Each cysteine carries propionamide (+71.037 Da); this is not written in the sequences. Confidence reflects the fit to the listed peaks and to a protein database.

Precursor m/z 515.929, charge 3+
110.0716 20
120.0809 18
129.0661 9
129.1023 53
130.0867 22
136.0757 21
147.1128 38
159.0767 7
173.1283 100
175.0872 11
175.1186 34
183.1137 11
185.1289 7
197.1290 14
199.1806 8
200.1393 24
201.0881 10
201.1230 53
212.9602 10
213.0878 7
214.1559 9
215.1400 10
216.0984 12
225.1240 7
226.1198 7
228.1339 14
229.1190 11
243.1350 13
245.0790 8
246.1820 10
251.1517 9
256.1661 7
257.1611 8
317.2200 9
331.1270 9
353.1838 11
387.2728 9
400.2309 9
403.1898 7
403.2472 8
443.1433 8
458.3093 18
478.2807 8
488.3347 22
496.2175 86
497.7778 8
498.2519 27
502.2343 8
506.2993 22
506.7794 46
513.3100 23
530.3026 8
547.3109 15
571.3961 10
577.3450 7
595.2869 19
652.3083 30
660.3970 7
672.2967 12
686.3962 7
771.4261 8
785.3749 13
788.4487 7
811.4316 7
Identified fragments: 175.1186 [y1 +R]; 496.2175 [y4 +GM[+31.9898]T]; 595.2869 [y5 +V]; 652.3083 [y6 +G]; 228.1339 [b2 +NL]; 478.2807 [b4 +LH]; 577.3450 [b5 +V]; 200.1393 [a2]; 110.0716 [H immonium]
Match: NLLHVTDTGVGM[+31.9898]TR (prob. 0.85)
Modified residues: dioxidation on M12
Chemical formula: C63H108N20O23S
Monoisotopic mass: 1544.7617 Da
Bond coverage: 7 of 13
Source protein: Endoplasmin (HSP90B1, Q95M18)
Taxon: Bos taurus
Observed mass: 1544.765 Da
Stretches of unproven order: N1-L2, L3-H4, T6-T8, G11-T13

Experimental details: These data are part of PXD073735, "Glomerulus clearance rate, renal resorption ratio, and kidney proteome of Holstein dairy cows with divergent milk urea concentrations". Sample species: Bos taurus. Sample conditions: strain: German Holstein; material: kidney cortex and medulla; medium: total mixed ration, 15% crude protein. The enzyme used for digestion was trypsin. The mass spectrometer was Q Exactive HF.